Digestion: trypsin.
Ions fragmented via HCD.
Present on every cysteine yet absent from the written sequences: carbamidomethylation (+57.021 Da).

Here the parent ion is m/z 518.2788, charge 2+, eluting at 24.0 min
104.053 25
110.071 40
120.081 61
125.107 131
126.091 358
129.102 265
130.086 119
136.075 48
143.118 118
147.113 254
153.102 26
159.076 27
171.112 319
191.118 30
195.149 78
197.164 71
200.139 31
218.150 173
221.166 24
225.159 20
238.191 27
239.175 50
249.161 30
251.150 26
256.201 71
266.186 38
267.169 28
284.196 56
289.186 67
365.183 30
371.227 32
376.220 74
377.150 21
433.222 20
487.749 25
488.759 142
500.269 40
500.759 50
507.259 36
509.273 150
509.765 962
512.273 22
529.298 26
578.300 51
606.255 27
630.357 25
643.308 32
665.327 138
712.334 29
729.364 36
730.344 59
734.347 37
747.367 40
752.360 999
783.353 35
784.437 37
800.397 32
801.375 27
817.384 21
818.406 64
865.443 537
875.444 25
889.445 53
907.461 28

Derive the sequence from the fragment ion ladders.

The precursor ion (m/z 518.2788, charge 2+) has a neutral mass of 1034.543 Da.

y series, read from the C-terminus, starting from water plus a proton (19.018):
y1 147.113: +128.095 = K
y2 218.150: +71.037 = A
y3 289.186: +71.036 = A
y4 376.220: +87.034 = S
y5 507.259: +131.039 = M
y6 578.300: +71.041 = A
y7 665.327: +87.027 = S
y8 752.360: +87.033 = S
y9 865.443: +113.083 = L/I
The last y ion falls 170.11 short of MH+, which corresponds to perhaps A + V, or G + L/I (order unknown)

b ions: N-terminus first, starting mass one proton (1.007):
b ion 171.112: +170.105 = perhaps A + V, or G + L/I (order unknown)
b ion 284.196: +113.084 = L/I
b ion 371.227: +87.031 = S
b ion 529.298: +158.071 = perhaps A + S, or G + T (order unknown)
b ion 747.367: +218.069 = perhaps A + M(+15.99), or M + S (order unknown)
b ion 818.406: +71.039 = A
b ion 889.445: +71.039 = A
From: last b ion; to: whole peptide (MH+ - H2O); difference: 128.09 = K

What the steps support is [170.105 Da]LSSAMSAAK; they leave the rest open. L stands for leucine or isoleucine, which have the same mass.

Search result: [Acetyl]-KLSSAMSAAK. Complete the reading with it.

[Acetyl]-K weighs 170.106, for the gap of 170.105.
Whole peptide: calculated 1034.543 Da, measured 1034.543.

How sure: almost certain
Peaks accounted for: M immonium at 104.053, y1-H2O at 129.102, y1-NH3 at 130.086, a1 at 143.118, y1 at 147.113, int(SA) at 159.076, b1 at 171.112, y2-H2O at 200.139, y2 at 218.150, a2 at 256.201, b2-H2O at 266.186, b2-NH3 at 267.169, b2 at 284.196, y3 at 289.186, b7-H2O++ at 365.183, b3 at 371.227, y4 at 376.220, int(SSAM) at 377.150, y9++ at 433.222, y5 at 507.259, p-H2O++ at 509.273, p-NH3++ at 509.765, b5-NH3 at 512.273, b5 at 529.298, y6 at 578.300, b6-NH3 at 643.308, y7 at 665.327, b7-H2O at 729.364, b7-NH3 at 730.344, y8-H2O at 734.347, b7 at 747.367, y8 at 752.360, b8-H2O at 800.397, b8-NH3 at 801.375, b8 at 818.406, y9 at 865.443, b9 at 889.445